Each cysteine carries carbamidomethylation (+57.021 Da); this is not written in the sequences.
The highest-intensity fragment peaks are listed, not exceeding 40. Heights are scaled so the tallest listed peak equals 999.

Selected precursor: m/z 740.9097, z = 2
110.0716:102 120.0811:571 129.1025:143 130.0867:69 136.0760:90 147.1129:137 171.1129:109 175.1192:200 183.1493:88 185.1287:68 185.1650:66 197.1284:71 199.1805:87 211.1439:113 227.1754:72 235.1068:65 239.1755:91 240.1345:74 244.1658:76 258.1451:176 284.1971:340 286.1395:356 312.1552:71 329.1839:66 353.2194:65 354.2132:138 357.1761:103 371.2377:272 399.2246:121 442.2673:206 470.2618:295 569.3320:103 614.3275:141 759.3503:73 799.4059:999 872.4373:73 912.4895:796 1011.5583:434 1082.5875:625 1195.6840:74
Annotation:
int GL: 171.1129
y1: 175.1192
int LA: 185.1287
int PV: 197.1284
int LL-CO: 199.1805
int LL: 227.1754
a3: 258.1451
int GLL: 284.1971
b3: 286.1395
y3-NH3: 354.2132
y3: 371.2377
b4: 399.2246
a5: 442.2673
b5: 470.2618
b6: 569.3320
y6: 614.3275
y9: 799.4059
y10: 912.4895
y11: 1011.5583
y12: 1082.5875
y13: 1195.6840
Best match: N[+0.9840]GLLAVLGGAGGEPVR
P(correct): 0.95
PTMs: deamidation on N1; Chemical formula: C64H109N19O21; Share of listed intensity explained: 73%; Bonds covered: 8 of 15; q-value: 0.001; Neutral mass: 1479.805 Da; Residues the ladder does not order: N1-L3, G8-A10, G11-E13, P14-V15

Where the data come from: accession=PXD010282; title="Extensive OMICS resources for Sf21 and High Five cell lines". Organisms in this study: Spodoptera frugiperda and Trichoplusia ni. Conditions of this sample: strain: Sf21; material: cells; extract: tryptic peptides, high pH reversed-phase prefractionated; method: MaxQuant Andromeda peak list, HCD FTMS. Protein cleavage by trypsin. Fragment m/z values are singly charged equivalents where a charge could be assigned, and as recorded otherwise.